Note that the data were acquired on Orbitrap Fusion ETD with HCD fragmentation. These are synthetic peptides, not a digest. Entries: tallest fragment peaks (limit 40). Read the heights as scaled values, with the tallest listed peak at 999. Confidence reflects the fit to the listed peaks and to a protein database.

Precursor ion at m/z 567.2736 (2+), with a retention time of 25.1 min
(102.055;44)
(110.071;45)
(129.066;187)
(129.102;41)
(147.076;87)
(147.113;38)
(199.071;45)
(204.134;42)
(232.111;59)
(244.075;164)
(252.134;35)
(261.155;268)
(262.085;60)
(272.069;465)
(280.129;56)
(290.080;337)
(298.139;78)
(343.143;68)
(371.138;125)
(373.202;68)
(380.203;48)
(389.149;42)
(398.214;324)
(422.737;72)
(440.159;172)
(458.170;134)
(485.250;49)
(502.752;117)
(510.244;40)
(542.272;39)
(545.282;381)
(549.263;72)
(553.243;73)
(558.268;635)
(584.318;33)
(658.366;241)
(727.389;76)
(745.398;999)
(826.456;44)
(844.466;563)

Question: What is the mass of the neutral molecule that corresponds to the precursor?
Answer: A neutral mass of 1132.533 Da follows from (m/z − 1.00728) × 2.

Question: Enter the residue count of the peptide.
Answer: It contains 10 residues.

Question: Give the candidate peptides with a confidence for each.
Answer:
1) EC(+57.02)VSLFHGGK (very strong, 99%)

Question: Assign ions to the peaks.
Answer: a1 102.055 | H immonium 110.071 | y1-H2O 129.102 | y1 147.113 | y2 204.134 | y3 261.155 | a2 262.085 | b2-H2O 272.069 | b2 290.080 | b3-H2O 371.138 | y7²⁺ 373.202 | y4-H2O 380.203 | b3 389.149 | y4 398.214 | y8²⁺ 422.737 | b4-H2O 458.170 | internal SLFH 485.250 | y9²⁺ 502.752 | y5 545.282 | precursor-H2O²⁺ 558.268 | y6 658.366 | y7-H2O 727.389 | y7 745.398 | y8-H2O 826.456 | y8 844.466